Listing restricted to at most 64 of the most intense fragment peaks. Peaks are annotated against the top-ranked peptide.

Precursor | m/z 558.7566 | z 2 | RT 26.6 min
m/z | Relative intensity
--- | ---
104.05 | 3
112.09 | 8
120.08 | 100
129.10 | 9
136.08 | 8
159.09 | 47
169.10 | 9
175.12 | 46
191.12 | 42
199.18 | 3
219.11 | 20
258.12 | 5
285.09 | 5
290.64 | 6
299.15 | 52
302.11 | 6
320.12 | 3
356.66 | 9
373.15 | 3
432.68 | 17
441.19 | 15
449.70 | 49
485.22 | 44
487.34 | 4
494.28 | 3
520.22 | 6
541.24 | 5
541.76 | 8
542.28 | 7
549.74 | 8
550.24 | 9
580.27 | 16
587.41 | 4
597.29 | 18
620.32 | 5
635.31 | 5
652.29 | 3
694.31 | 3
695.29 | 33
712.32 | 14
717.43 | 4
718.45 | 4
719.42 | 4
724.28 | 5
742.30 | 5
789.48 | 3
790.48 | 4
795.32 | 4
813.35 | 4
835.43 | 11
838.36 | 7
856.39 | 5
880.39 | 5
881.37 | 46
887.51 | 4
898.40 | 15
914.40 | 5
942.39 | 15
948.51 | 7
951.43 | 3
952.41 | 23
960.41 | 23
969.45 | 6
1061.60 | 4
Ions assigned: 175.12 is y1 +R; 494.28 is y3 +YR; 597.29 is y4 +C; 299.15 is y4++; 712.32 is y5 +D; 356.66 is y5++; 898.40 is y6 +W; 449.70 is y6++; 969.45 is y7 +A; 485.22 is y7++; 219.11 is b2 +FA; 520.22 is b4 +WD; 942.39 is b7 +CYR; 580.27 is y4-NH3; 290.64 is y4-NH3++; 694.31 is y5-H2O; 695.29 is y5-NH3; 880.39 is y6-H2O; 881.37 is y6-NH3; 441.19 is y6-NH3++; 951.43 is y7-H2O; 952.41 is y7-NH3; 191.12 is a2; 914.40 is a7; 550.24 is prec-NH3++; 258.12 is AW internal; 302.11 is WD internal; 373.15 is AWD internal; 112.09 is immonium R-NH3; 120.08 is immonium F; 136.08 is immonium Y; 159.09 is immonium W
Assignment: FAWDCYRR (confidence 0.99)
Modifications: none; Theoretical neutral mass: 1115.4971 Da; Explained intensity: 78%; Bonds covered: 6 of 7; Measured neutral mass: 1115.499 Da

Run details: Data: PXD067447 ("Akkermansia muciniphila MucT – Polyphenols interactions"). Organism: Akkermansia muciniphila ATCC BAA-835. Experimental condition: strain: MucT (ATCC BAA-835); material: cells; medium: basal medium; treatment: vehicle control; time: 21 h. The enzyme used for digestion was trypsin. Peptides were fragmented with HCD and the spectra were recorded on Orbitrap Exploris 480.